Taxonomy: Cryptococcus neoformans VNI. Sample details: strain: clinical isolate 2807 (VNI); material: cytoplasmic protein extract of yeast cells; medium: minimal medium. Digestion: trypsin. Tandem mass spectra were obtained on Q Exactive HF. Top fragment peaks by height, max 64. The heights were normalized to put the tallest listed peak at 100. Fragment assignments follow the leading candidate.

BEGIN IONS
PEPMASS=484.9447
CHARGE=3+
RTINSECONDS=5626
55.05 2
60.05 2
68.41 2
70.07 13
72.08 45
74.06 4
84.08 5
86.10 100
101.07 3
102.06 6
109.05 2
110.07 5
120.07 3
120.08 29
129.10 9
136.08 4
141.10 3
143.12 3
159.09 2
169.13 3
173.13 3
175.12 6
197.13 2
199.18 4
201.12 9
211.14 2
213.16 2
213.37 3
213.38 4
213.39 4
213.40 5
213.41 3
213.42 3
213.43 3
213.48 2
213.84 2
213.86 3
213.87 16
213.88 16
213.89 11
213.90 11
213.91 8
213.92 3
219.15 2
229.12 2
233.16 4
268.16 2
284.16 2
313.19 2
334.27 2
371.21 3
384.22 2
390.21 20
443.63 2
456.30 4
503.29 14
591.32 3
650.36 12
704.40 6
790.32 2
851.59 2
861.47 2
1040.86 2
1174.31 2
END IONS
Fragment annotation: y1 +R = 175.12, y3 +SQ = 390.21, y4 +L = 503.29, y5 +F = 650.36, b2 +LS = 201.12, b5 +DKF = 591.32, b6 +I = 704.40, a2 = 173.13, int(IV) = 213.16, imm. S = 60.05, imm. V = 72.08, imm. K-NH3 = 84.08, imm. L/I = 86.10, imm. Q = 101.07, imm. F = 120.08
Possible peptides: {"LSDKFIVFLSQR": "confident"}
Modified residues: none
Molecular formula: C68H109N17O18
Precursor error: -0.9 ppm
Matched intensity: 56%
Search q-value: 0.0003
Protein's organism: Cryptococcus neoformans
Neutral mass: 1451.812 Da
Order not shown by the fragments: L1-S2, D3-F5, S10-Q11